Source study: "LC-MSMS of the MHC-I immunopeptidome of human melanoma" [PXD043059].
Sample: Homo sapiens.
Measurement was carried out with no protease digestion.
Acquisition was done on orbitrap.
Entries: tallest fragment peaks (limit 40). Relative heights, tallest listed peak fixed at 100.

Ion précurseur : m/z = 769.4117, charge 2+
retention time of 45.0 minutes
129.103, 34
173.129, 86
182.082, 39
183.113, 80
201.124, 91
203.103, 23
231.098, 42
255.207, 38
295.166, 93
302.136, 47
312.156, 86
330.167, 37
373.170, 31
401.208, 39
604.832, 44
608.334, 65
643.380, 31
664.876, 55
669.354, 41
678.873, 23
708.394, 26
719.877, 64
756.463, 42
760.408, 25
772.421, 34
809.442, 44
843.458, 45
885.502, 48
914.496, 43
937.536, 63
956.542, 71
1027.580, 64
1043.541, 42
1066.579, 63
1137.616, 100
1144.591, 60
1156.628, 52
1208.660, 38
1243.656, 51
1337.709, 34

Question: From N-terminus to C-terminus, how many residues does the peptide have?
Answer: It contains 14 residues.

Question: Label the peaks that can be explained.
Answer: y1 = 182.082; y2 = 295.166; y6 = 708.394; y7 = 809.442; y8 = 937.536; y9 = 1066.579; y10 = 1137.616; y11 = 1208.660; y11++ = 604.832; y12 = 1337.709; y12++ = 669.354; y13++ = 719.877; b2 = 201.124; b3 = 330.167; b4 = 401.208; b11 = 1144.591; b12 = 1243.656; b13++ = 678.873; b2-H2O = 183.113; b3-H2O = 312.156; a2 = 173.129; precursor-H2O++ = 760.408; TE-CO internal = 203.103; TE internal = 231.098; TEA internal = 302.136; TEAA internal = 373.170

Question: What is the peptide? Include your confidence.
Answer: VTEAAEKTKEGVLY (confidence 0.99)

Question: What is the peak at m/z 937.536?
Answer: m/z 937.536 is assigned as y8, that is, the last 8 residues (KTKEGVLY), charge 1+.

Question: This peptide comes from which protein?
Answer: Beta-synuclein (SNCB, Q16143), residues 26 to 39.

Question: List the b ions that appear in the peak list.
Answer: b2, b3, b4, b11, b12 and b13.

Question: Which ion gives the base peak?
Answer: The signal at m/z 1137.616 is annotated y10: the last 10 residues (AEKTKEGVLY), charge 1+.